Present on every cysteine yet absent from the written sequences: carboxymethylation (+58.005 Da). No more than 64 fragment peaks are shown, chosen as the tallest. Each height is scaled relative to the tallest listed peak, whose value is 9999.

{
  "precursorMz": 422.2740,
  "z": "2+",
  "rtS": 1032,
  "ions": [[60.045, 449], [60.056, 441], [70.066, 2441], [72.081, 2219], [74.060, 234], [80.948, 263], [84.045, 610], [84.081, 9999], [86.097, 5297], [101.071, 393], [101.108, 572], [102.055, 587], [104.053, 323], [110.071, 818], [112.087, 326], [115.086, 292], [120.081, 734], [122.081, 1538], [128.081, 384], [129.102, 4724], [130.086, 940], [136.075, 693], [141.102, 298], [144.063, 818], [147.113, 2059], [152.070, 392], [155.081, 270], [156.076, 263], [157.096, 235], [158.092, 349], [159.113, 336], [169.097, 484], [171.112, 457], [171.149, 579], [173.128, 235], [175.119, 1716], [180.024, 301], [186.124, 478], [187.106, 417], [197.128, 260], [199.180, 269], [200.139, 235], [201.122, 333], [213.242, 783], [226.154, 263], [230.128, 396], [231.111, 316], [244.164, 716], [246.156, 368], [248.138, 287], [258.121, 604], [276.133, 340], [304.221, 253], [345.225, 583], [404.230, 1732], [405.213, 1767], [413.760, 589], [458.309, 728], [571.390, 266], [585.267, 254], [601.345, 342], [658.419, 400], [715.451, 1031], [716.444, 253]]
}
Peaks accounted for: y(1) +R at 175.119; y(2) +A at 246.156; y(3) +V at 345.225; y(4) +L at 458.309; y(5) +L at 571.390; y(6) +S at 658.419; y(7) +G at 715.451; b(2) +KG at 186.124; y(1)-NH3 at 158.092; b(2)-NH3 at 169.097; a(1) at 101.108; prec-NH3(2+) at 413.760; imm. S at 60.045; imm. V at 72.081; imm. K-NH3 at 84.081; imm. L/I at 86.097; imm. R-NH3 at 112.087
Proposed sequence: KGSLLVAR
Reliability: almost certain, 99%
PTMs: none
Chemical formula: C37H70N12O10
Monoisotopic mass: 842.5338 Da
Precursor mass error: -0.4 ppm
Bonds covered: 7 of 7
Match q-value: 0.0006
Source protein: Rab GDP dissociation inhibitor alpha (ATP6AP1, B0KWX0)
Precursor neutral mass: 842.533 Da
Stretches of unproven order: none

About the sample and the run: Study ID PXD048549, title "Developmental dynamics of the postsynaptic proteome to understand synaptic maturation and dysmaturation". Species listed for the study: Callithrix jacchus and Mus musculus. Experimental condition: health: normal; time: adult; extract: postsynaptic density fraction. Proteolysis: trypsin. Instrument: Q Exactive HF-X; fragmentation: HCD.